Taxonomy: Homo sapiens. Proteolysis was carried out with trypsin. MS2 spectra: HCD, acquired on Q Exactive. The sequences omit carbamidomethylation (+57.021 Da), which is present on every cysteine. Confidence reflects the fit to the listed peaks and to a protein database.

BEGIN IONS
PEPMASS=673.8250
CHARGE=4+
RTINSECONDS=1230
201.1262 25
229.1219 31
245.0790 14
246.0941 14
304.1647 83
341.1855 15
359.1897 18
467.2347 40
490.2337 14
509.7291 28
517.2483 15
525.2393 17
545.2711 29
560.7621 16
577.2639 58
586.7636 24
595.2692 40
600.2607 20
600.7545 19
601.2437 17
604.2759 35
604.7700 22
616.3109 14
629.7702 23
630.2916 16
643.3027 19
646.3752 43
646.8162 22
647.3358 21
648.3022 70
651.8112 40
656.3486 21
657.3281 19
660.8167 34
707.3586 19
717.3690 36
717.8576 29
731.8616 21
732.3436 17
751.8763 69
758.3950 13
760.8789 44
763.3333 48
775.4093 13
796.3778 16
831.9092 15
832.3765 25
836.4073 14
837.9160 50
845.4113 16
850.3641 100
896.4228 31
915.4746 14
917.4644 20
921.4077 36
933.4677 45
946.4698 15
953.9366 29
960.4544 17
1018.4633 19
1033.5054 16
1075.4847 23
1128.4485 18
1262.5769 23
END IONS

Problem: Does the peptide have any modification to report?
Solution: No, none to report.

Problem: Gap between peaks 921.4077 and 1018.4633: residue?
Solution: The peaks are 97.0556 apart, matching proline (P) with residue mass 97.0528.

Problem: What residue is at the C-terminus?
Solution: Arginine, i.e. R.

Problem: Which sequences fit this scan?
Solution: NMLHQSNAHSSILSPGPASDASADER (99%)

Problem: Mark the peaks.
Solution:
y2 +ER	304.1647
y4 +AD	490.2337
y5 +S	577.2639
y6 +A	648.3022
y7 +D	763.3333
y8 +S	850.3641
y9 +A	921.4077
y10 +P	1018.4633
y10^2+	509.7291
y11 +G	1075.4847
y12^2+ +P	586.7636
b2 +NM	246.0941
b8	896.4228
b9^2+ +H	517.2483
b10^2+ +S	560.7621
b11^2+ +S	604.2759
b12^2+ +I	660.8167
b13^2+ +L	717.3690
b14^2+ +S	760.8789
b16^2+ +PG	837.9160
y6-H2O	630.2916
b11-H2O^2+	595.2692
b12-H2O^2+	651.8112
b14-H2O^2+	751.8763
int(SI)	201.1262
int(DE)	245.0790
int(PGPASD)	525.2393

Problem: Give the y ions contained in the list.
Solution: y2, y4, y5, y6, y7, y8, y9, y10, y11 and y12.

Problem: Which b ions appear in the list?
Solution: b2, b8, b9, b10, b11, b12, b13, b14 and b16.